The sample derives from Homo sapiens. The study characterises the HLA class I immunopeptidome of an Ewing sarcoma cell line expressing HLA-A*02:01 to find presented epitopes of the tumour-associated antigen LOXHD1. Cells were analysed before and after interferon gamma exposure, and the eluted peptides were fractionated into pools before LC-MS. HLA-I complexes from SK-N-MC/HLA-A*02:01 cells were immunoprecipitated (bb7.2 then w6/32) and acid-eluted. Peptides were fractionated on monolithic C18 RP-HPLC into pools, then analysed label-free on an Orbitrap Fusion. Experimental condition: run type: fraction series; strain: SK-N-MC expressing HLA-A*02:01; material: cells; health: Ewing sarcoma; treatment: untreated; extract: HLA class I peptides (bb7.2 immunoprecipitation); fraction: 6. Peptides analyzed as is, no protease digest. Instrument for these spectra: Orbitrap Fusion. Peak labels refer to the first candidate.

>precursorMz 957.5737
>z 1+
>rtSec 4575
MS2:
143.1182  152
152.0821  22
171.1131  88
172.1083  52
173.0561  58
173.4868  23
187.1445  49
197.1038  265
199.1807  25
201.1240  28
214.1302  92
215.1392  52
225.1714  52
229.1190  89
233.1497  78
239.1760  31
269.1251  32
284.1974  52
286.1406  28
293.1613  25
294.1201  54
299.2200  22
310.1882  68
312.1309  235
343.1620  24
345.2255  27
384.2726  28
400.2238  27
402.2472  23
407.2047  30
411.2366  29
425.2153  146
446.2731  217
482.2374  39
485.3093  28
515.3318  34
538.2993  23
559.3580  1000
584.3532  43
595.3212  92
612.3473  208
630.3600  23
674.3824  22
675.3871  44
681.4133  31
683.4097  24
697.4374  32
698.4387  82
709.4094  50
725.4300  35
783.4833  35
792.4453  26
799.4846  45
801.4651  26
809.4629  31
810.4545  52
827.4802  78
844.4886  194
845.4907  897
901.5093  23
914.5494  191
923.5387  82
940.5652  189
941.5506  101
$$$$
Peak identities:
233.1497	y2 +TI
559.3580	y5 +GRL
674.3824	y6 +D
171.1131	b2 +GL
284.1974	b3 +I
612.3473	b6 +DGR
725.4300	b7 +L
215.1392	y2-H2O
485.3093	y4-NH3
595.3212	b6-NH3
143.1182	a2
584.3532	a6
697.4374	a7
286.1406	int(IDG)
Best candidate: GLIDGRLTI
Estimated probability: 0.98
Close rivals: n/a
Modified residues: none
Monoisotopic mass: 956.5655 Da
Error: +1.0 ppm
Intensity explained: 32%
Bond coverage: 5 of 8
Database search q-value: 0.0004
Source protein: Signal peptidase complex subunit 2 (SPCS2, Q15005)
Location: 79-87
Taxon: Homo sapiens
Residues whose order the peaks leave open: G1-L2, G5-R6, T8-I9